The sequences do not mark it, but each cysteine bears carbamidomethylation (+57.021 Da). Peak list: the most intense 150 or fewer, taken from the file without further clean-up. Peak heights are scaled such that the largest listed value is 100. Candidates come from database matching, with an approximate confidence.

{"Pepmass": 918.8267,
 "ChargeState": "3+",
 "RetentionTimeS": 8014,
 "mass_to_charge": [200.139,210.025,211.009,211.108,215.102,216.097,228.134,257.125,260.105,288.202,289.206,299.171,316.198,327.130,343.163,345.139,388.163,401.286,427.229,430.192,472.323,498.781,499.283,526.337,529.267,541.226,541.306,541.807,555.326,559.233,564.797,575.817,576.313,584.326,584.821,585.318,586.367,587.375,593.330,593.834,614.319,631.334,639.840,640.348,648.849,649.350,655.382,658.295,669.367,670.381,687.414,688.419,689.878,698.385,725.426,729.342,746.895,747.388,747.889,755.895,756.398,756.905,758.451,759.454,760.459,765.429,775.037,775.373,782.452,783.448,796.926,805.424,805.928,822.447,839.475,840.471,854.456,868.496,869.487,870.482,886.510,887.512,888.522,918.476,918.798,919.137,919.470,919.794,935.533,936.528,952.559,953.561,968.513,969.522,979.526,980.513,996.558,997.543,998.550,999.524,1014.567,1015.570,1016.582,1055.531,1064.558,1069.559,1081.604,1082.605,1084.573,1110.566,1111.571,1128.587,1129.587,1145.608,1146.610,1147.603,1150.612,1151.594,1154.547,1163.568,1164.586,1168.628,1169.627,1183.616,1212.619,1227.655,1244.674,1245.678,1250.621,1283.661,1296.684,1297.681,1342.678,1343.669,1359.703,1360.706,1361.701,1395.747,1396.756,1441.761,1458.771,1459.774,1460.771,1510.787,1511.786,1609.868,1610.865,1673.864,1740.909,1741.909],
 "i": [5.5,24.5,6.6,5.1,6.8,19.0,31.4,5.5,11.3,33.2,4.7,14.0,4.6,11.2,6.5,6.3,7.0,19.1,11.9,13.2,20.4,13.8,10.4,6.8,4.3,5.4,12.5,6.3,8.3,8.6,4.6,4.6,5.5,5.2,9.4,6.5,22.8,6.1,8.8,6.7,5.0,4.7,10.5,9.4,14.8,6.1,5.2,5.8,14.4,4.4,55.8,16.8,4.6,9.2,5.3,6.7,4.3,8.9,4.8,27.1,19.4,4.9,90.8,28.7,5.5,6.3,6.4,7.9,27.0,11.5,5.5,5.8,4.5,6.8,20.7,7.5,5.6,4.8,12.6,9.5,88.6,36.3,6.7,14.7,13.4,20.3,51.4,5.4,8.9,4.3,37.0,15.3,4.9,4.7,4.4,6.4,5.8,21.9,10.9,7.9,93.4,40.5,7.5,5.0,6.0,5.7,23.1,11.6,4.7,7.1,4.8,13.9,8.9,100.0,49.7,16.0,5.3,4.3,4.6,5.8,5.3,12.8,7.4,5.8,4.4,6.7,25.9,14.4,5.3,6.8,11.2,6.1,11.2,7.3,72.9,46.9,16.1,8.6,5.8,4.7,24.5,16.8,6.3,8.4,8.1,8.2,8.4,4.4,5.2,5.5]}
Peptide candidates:
1. INAQKNLGIESQVDVMQQATNAILR: 0.99
Modified residues: none
Molecular formula: C116H200N36O39S
Monoisotopic mass: 2753.4494 Da
Bonds covered: 22 of 24
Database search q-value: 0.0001
Stretches of unproven order: I1-N2, L24-R25
Fragment assignments: [(200.139, "a2+"), (211.108, "b2-NH3+"), (215.102, "internal-VD"), (216.097, "internal-SQ"), (228.134, "b2+"), (257.125, "internal-QQ"), (260.105, "internal-MQ"), (288.202, "y2+"), (289.206, "y2+ M+1"), (299.171, "b3+"), (327.130, "internal-ESQ-H2O"), (343.163, "internal-QVD"), (345.139, "internal-ESQ"), (388.163, "internal-MQQ"), (401.286, "y3+"), (427.229, "b4+"), (430.192, "internal-SQVD"), (472.323, "y4+"), (498.781, "y9-H2O++"), (499.283, "y9-H2O++ M+1"), (541.306, "b10++"), (541.807, "b10++ M+1"), (555.326, "b5+"), (564.797, "y10-NH3++"), (575.817, "b11-H2O++"), (576.313, "b11-NH3++"), (584.821, "b11++"), (585.318, "b11++ M+1"), (586.367, "y5+"), (587.375, "y5+ M+1"), (639.840, "b12-H2O++"), (648.849, "b12++"), (649.350, "b12++ M+1"), (669.367, "b6+"), (670.381, "y6-NH3+"), (687.414, "y6+"), (688.419, "y6+ M+1"), (689.878, "b13-NH3++"), (698.385, "b13++"), (746.895, "b14-H2O++"), (747.388, "b14-NH3++"), (747.889, "b14-NH3++ M+1"), (755.895, "b14++"), (756.398, "b14++ M+1"), (756.905, "b14++ M+2"), (758.451, "y7+"), (759.454, "y7+ M+1"), (760.459, "y7+ M+2"), (765.429, "b7-NH3+"), (782.452, "b7+"), (783.448, "b7+ M+1"), (796.926, "b15-NH3++"), (805.424, "b15++"), (805.928, "b15++ M+1"), (822.447, "b8-NH3+"), (839.475, "b8+"), (840.471, "b8+ M+1"), (868.496, "y8-H2O+"), (869.487, "y8-NH3+"), (886.510, "y8+"), (887.512, "y8+ M+1"), (888.522, "y8+ M+2"), (935.533, "b9-NH3+"), (936.528, "b9-NH3+ M+1"), (952.559, "b9+"), (953.561, "b9+ M+1"), (996.558, "y9-H2O+"), (997.543, "y9-NH3+"), (998.550, "y9-NH3+ M+1"), (1014.567, "y9+"), (1015.570, "y9+ M+1"), (1081.604, "b10+"), (1082.605, "b10+ M+1"), (1128.587, "y10-NH3+"), (1129.587, "y10-NH3+ M+1"), (1145.608, "y10+"), (1146.610, "y10+ M+1"), (1150.612, "b11-H2O+"), (1151.594, "b11-NH3+"), (1168.628, "b11+"), (1169.627, "b11+ M+1"), (1227.655, "y11-NH3+"), (1244.674, "y11+"), (1245.678, "y11+ M+1"), (1296.684, "b12+"), (1297.681, "b12+ M+1"), (1342.678, "y12-NH3+"), (1359.703, "y12+"), (1360.706, "y12+ M+1"), (1361.701, "y12+ M+2"), (1395.747, "b13+"), (1396.756, "b13+ M+1"), (1441.761, "y13-NH3+"), (1458.771, "y13+"), (1459.774, "y13+ M+1"), (1460.771, "y13+ M+2"), (1510.787, "b14+"), (1511.786, "b14+ M+1"), (1609.868, "b15+"), (1610.865, "b15+ M+1"), (1673.864, "y15+"), (1740.909, "b16+"), (1741.909, "b16+ M+1")]

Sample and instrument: Species listed for the study: Homo sapiens and Mus musculus. Digestion enzyme: trypsin. Data acquired on Q Exactive.